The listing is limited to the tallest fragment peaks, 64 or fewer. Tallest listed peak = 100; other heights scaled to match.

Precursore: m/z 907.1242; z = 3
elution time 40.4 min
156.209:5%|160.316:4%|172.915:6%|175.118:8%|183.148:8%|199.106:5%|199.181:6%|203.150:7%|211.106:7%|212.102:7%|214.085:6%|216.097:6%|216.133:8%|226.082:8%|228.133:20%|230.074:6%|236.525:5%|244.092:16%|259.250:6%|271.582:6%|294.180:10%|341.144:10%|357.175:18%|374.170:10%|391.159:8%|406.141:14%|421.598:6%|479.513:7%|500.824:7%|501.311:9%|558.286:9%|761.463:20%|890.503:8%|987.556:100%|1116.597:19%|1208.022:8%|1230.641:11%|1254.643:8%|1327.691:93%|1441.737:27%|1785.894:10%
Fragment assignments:
ion	m/z
y1	203.150
y4	501.311
y6	761.463
y7	890.503
y8	987.556
y9	1116.597
y10	1230.641
y11	1327.691
y12	1441.737
y15	1785.894
b2	228.133
b3	357.175
b2-NH3	211.106
int(NP)	212.102
int(NE-CO)	216.097
int(SK)	216.133
int(NE-H2O)	226.082
int(NE)	244.092
int(PNE)	341.144
int(PEF)	374.170
int(NEF)	391.159
Putative peptide: INEFM[Oxidation]ALVESKNPNEPEFLQAVR[Dimethyl]
Assignment confidence: 85%
Not ruled out: none close
Modifications: oxidation on M5 and dimethylation on R23 | Elemental formula: C121H191N31O38S | Monoisotopic mass: 2718.3687 Da | Intensity explained: 75% | From protein: Glutamate dehydrogenase (Fjoh_0708, A5FM33) | Precursor neutral mass: 2718.351 Da | Order not shown by the fragments: I1-N2, F4-V8, E9-K11, F18-L19, Q20-V22

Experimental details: Sample origin: Flavobacterium johnsoniae UW101. The sample: strain: UW101; material: soluble fraction; extract: SDS-PAGE gel bands, trypsin digest. Digestion was done with trypsin. Instrument used: Orbitrap Fusion Lumos.